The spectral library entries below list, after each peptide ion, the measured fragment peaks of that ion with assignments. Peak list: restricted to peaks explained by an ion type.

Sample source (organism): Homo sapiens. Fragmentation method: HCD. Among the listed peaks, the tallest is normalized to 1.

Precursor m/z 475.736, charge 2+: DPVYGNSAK
mz 129.10 intensity 0.08 y1-H2O | mz 130.09 intensity 0.02 y1-NH3 | mz 136.08 intensity 0.05 Imm-Y | mz 147.11 intensity 0.07 y1 | mz 169.13 intensity 0.08 internal PV-CO
mz 185.09 intensity 0.33 a2 | mz 195.08 intensity 0.01 b2-H2O | mz 197.13 intensity 0.06 internal PV | mz 213.09 intensity 0.31 b2 | mz 218.15 intensity 0.05 y2
mz 235.15 intensity 0.04 internal VY-CO | mz 263.14 intensity 0.01 internal VY | mz 284.16 intensity 0.01 a3 | mz 294.15 intensity 0.05 b3-H2O | mz 305.18 intensity 0.07 y3
mz 312.16 intensity 0.25 b3 | mz 335.14 intensity 0.01 internal YGN | mz 369.69 intensity 0.01 y7^2 | mz 418.22 intensity 0.16 y8^2 | mz 422.17 intensity 0.02 internal YGNS
mz 622.29 intensity 0.02 y6-NH3 | mz 639.31 intensity 1.00 y6 | mz 720.38 intensity 0.01 y7-H2O | mz 721.36 intensity 0.01 y7-NH3 | mz 738.38 intensity 0.42 y7
P(correct): 99%